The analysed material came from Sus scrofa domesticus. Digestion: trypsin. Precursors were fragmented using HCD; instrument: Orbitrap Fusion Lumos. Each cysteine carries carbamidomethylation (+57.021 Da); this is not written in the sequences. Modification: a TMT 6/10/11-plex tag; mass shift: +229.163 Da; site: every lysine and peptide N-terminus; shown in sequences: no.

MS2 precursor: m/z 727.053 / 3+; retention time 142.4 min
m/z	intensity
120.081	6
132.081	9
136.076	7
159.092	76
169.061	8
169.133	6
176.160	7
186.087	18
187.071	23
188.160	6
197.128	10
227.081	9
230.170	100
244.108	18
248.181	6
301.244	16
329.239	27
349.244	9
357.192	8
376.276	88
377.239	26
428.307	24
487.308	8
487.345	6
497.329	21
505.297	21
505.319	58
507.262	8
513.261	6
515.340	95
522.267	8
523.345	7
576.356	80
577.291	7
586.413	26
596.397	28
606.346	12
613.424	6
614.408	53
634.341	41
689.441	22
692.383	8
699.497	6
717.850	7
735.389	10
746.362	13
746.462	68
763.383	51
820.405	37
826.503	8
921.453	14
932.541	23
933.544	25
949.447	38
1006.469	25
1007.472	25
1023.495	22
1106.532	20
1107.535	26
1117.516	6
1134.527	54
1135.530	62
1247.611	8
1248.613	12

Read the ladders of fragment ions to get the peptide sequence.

Precursor m/z 727.053, charge 3+, neutral mass 2178.137 Da.

From the C-terminus, the y series, with water plus one proton (19.018) as its origin:
y1 376.276: +357.258 = K(+229.16)
y2 505.319: +129.043 = E
y3 576.356: +71.037 = A
y4 689.441: +113.085 = L/I
y5 746.462: +57.021 = G
y6 932.541: +186.079 = W
From the end of the y ladder to the whole peptide (MH+): 1246.60 = an open gap

Starting from a proton (1.007), the b series reads from the N-terminus:
b1 377.239: +376.232 = F with the terminal +229.16
b2 505.297: +128.058 = Q
b3 634.341: +129.044 = E
b4 763.383: +129.042 = E
b5 820.405: +57.022 = G
b6 949.447: +129.042 = E
b7 1006.469: +57.022 = G
b8 1134.527: +128.058 = Q
b9 1247.611: +113.084 = L/I

It matches FQEEGEGQIWGLAEK, which is 2178.136 Da by calculation. The steps do not tell L from I, so the letters chosen there are not shown by the ladders.

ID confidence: 99%
Ion assignments:
y1 376.276
y2 505.319
y3 576.356
y4 689.441
y5 746.462
y6 932.541
b1 377.239
b2 505.297
b3 634.341
b4 763.383
b5 820.405
b6 949.447
b7 1006.469
b8 1134.527
b9 1247.611
y2-H2O 487.308
b4-NH3 746.362
a1 349.244
a3 606.346
a4 735.389
a6 921.453
a8 1106.532
internal EG-H2O 169.061
internal GQ 186.087
internal EG 187.071
internal WG 244.108
internal IWG 357.192
immonium F 120.081
immonium W 159.092
cleaved tag 230.170
y6 isotope 933.544
b7 isotope 1007.472
a8 isotope 1107.535
b8 isotope 1135.530